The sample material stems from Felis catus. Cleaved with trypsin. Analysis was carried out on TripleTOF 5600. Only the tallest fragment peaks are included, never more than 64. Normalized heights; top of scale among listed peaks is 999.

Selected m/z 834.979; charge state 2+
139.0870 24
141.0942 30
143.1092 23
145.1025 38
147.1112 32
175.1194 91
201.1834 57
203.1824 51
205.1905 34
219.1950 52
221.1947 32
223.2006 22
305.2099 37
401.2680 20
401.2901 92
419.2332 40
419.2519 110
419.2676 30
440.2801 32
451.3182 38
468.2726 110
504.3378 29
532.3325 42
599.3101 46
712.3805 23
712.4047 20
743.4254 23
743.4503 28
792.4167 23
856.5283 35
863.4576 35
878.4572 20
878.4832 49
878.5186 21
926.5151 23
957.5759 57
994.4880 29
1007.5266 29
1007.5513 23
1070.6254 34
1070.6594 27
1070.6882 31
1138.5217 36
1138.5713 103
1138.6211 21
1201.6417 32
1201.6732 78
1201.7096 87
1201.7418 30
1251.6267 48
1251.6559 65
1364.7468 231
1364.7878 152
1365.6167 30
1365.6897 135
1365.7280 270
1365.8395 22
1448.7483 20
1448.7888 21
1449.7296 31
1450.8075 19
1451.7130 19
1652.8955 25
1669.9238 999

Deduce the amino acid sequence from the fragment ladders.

The precursor ion (m/z 834.979, charge 2+) has a neutral mass of 1667.943 Da.

The y ions, taken from the C-terminus, build up from water plus a proton (19.018):
y1 175.1194: +156.1016 = R
y3 401.2901: +226.1707 = maybe L/I + L/I
y(n) 743.4503: +342.1602 = unidentified residues
y(n) 856.5283: +113.0780 = L/I
y(n) 957.5759: +101.0476 = T
y(n) 1070.6594: +113.0835 = L/I
y(n) 1201.7096: +131.0502 = M
Step from the final y ion to the whole peptide (MH+): 467.24 = Y with the terminal +304.21

Take a proton (1.007) as the start and read the b series from the N-terminus:
b1 468.2726: +467.2653 = Y with the terminal +304.21
b2 599.3101: +131.0375 = M
b3 712.4047: +113.0946 = L/I

These singly charged ions give only part of the sequence: [+304.2054]-YMLTL{342.1602}{226.1707}R. Leu and Ile weigh the same, so both are written L.

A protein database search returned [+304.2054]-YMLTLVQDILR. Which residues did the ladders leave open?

VQD accounts for the 342.1602 gap (calc. 342.154).
IL accounts for the 226.1707 gap (calc. 226.168).
Whole peptide: calculated 1667.959 Da, measured 1667.943.

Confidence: probable
Fragment assignments: 175.1194 -> y1+ | 401.2901 -> y3+ | 440.2801 -> a1+ | 468.2726 -> b1+ | 599.3101 -> b2+ | 712.4047 -> b3+ | 743.4503 -> y6+ | 856.5283 -> y7+ | 926.5151 -> b5+ | 957.5759 -> y8+ | 1070.6594 -> y9+ | 1201.7096 -> y10+ | 1251.6559 -> b8-NH3+ | 1364.7468 -> b9-NH3+